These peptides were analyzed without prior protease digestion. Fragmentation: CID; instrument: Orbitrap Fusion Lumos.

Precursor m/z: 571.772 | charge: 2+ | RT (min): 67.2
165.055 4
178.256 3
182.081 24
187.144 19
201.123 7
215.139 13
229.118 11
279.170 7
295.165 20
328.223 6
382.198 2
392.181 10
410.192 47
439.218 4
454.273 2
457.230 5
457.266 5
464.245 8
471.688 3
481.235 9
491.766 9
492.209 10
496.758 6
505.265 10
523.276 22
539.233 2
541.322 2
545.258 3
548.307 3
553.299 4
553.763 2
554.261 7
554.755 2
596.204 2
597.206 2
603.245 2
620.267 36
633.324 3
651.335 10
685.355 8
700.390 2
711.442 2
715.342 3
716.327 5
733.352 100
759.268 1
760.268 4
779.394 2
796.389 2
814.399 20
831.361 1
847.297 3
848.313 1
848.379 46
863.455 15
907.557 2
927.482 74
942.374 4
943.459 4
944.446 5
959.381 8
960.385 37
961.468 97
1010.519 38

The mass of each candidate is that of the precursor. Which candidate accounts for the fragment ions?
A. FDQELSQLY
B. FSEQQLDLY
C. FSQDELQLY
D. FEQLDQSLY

B fits best. Looking at matched b and y ions, we get 4 for A, 11 for B, 4 for C and 5 for D.

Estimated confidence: 99%
Peak labels: y1 182.08, int(LD-CO) 201.12, int(LD) 229.12, y2 295.17, y3-H2O 392.18, y3 410.19, b4 492.21, y4-H2O 505.27, y4 523.28, b5-NH3 603.25, b5 620.27, y5-H2O 633.32, y5 651.34, b6-H2O 715.34, b6-NH3 716.33, b6 733.35, y6 779.39, b7 848.38, b8-H2O 943.46, b8 961.47
Further peaks fit a co-eluting peptide: TLLEKDYFL, 2+, precursor 571.31. Ions: b2 215.14, y2 279.17, b3 328.22, b4 457.27, y5 685.36, b6 700.39, y6 814.40, b7 863.46, y7 927.48, b8 1010.52